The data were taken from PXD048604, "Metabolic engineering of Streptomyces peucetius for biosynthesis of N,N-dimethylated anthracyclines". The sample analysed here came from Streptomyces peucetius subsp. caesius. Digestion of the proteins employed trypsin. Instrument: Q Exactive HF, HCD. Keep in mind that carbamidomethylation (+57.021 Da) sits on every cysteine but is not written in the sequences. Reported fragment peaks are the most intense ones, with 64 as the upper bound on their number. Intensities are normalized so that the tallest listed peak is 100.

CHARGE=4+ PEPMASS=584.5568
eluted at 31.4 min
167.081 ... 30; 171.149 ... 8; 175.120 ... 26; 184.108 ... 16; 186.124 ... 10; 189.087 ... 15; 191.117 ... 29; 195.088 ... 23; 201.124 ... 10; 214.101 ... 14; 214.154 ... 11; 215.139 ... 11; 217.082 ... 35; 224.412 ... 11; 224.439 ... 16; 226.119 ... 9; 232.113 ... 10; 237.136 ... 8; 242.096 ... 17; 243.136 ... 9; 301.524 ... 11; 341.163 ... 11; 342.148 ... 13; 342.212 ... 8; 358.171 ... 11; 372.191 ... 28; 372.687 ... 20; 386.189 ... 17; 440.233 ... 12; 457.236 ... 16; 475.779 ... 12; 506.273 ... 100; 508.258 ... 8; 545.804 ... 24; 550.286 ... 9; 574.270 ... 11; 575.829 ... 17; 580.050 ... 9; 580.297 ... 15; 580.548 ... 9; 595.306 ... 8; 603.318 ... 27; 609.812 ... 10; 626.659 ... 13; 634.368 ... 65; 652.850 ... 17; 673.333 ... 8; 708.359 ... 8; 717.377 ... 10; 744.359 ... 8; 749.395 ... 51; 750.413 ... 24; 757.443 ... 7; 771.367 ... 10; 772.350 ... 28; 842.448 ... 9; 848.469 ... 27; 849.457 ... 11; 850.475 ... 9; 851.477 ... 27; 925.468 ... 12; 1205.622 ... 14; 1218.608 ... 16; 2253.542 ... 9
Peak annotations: 175.120 y1 +R, 506.273 y4 +PSF, 634.368 y5 +K, 749.395 y6 +D, 848.469 y7 +V, 545.804 y10^2 +GGK, 1205.622 y11 +N[+0.9840], 603.318 y11^2, 652.850 y12^2 +V, 717.377 y13^2 +E, 842.448 y15^2 +HI, 626.659 y17^3 +HG, 595.306 b5, 708.359 y13-H2O^2, 242.096 b2-H2O, 341.163 b3-H2O, 342.148 b3-NH3, 440.233 b4-H2O, 771.367 b7-H2O, 772.350 b7-NH3, 386.189 b7-H2O^2, 232.113 a2, 580.050 parent-H2O^4, 580.297 parent-NH3^4, 186.124 int. GK, 195.088 int. HG, 215.139 int. IE-CO, 237.136 int. VH, 243.136 int. IE, 342.212 int. GGKV, 358.171 int. N[+0.9840]GGK, 580.548 parent-NH3^4 isotope
Top hit: QMVVHGHIEVN[+0.9840]GGKVDKPSFR - very strong
Modified residues: deamidation on N11 | Calculated monoisotopic mass: 2334.1903 Da | Intensity explained: 57% | Bond coverage: 12 of 20 | Protein: Small ribosomal subunit protein uS4 (rpsD, A0ABY6I291) | Residues: 112-132 | Species: Streptomyces peucetius | Observed mass: 2334.198 Da | Order not shown by the fragments: Q1-V4, H7-I8, G12-K14, P18-F20